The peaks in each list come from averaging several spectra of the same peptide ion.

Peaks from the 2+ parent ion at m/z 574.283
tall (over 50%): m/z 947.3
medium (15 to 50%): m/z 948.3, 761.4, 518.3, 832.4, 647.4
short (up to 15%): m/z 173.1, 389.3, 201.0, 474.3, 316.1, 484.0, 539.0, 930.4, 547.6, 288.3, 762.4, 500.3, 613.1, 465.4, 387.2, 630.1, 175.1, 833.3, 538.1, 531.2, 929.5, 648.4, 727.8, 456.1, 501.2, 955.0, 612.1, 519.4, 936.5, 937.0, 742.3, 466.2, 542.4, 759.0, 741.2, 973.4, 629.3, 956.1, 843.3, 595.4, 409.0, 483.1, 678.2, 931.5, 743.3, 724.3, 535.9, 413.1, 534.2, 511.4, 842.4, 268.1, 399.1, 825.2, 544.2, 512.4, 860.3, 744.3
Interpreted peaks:
  175.1 y1 +R
  389.3 y3 +TI
  518.3 y4 +E
  647.4 y5 +E
  761.4 y6 +N
  832.4 y7 +A
  947.3 y8 +D
  474.3 y8++
  201.0 b2 +SI
  316.1 b3 +D
  387.2 b4 +A
  973.4 b9
  500.3 y4-H2O
  629.3 y5-H2O
  929.5 y8-H2O
  930.4 y8-NH3
  742.3 b7-NH3
  843.3 b8-NH3
  173.1 a2
  519.4 y4 13C
  648.4 y5 13C
  762.4 y6 13C
  833.3 y7 13C
  931.5 y8-NH3 13C
  948.3 y8 13C
Possible peptides:
#1 SIDANEETIR, high
Mods: none
Molecular formula: C46H78N14O20
Monoisotopic mass: 1146.5517 Da
Intensity explained: 74%
Stretches of unproven order: S1-I2, T8-I9

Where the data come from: The sample was obtained from Schizosaccharomyces pombe. The peptide ions were fragmented by CID. Expect fragment mass errors of up to 0.5 m/z.